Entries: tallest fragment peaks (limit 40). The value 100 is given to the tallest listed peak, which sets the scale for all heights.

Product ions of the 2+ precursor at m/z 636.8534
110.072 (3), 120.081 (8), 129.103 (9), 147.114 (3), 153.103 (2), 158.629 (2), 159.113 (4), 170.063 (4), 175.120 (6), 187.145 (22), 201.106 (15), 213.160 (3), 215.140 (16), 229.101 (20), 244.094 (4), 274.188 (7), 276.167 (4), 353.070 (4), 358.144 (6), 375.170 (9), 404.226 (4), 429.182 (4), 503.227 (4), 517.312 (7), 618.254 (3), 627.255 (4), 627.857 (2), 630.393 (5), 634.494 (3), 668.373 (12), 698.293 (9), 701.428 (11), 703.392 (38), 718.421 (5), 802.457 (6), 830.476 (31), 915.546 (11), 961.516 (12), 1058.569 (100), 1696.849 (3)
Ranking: {"LTPMEALLQTR": 0.99}
Explained intensity: 62%; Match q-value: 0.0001; Protein match: Dual E2 ubiquitin-conjugating enzyme/E3 ubiquitin-protein ligase BIRC6 (BIRC6, Q9NR09); Neutral mass: 1271.692 Da; Order not fixed by the main ion series: L1-T2
Interpreted peaks:
m/z 175.120: y1
m/z 187.145: a2
m/z 201.106: PM-CO internal
m/z 215.140: b2
m/z 229.101: PM internal
m/z 276.167: y2
m/z 358.144: PME internal
m/z 404.226: y3
m/z 429.182: PMEA internal
m/z 517.312: y4
m/z 630.393: y5
m/z 701.428: y6
m/z 830.476: y7
m/z 961.516: y8
m/z 1058.569: y9

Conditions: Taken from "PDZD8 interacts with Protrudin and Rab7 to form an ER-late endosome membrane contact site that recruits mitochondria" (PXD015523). Sampled organism(s): Homo sapiens. Recorded for this sample: strain: HCT116; material: cells; treatment: DSP crosslinking; extract: immunoprecipitation, on-bead tryptic digest. Enzyme used for proteolysis: trypsin. Data acquired on Q Exactive Plus. These are deconvoluted peaks, so an ion of higher charge, the precursor included, can appear at its 1+ m/z.